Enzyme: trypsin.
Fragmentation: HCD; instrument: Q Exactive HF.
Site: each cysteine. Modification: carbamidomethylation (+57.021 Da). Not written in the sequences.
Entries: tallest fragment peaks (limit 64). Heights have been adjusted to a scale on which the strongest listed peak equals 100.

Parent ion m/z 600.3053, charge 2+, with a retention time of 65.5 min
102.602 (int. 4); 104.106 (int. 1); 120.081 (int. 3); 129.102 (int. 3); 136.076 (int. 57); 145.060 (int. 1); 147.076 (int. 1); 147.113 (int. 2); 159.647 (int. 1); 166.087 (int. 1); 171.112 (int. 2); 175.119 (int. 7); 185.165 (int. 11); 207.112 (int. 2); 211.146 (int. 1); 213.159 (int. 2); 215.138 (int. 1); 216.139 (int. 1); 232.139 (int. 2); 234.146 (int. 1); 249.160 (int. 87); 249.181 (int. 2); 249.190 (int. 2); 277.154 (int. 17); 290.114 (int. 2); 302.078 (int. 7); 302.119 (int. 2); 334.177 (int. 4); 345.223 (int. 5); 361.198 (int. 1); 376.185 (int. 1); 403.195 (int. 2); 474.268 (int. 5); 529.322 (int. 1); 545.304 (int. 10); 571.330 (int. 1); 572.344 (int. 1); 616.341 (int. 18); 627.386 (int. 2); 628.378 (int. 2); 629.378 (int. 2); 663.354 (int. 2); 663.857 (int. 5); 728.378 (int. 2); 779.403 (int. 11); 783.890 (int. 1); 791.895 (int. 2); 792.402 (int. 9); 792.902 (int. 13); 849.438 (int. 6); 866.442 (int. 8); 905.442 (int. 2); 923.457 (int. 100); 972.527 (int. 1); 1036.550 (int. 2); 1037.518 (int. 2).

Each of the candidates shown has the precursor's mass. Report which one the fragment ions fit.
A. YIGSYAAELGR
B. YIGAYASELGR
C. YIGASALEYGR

Answer: A

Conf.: 0.99
Peak labels: y1+ (175.119) | y2+ (232.139) | y3+ (345.223) | y4+ (474.268) | y5+ (545.304) | y6+ (616.341) | y7+ (779.403) | y8+ (866.442) | y9+ (923.457) | y10+ (1036.550) | b2+ (277.154) | b3+ (334.177) | y9-H2O+ (905.442) | b4-H2O+ (403.195) | a2+ (249.160) | int. GS (145.060) | int. IG (171.112) | imm. Y (136.076)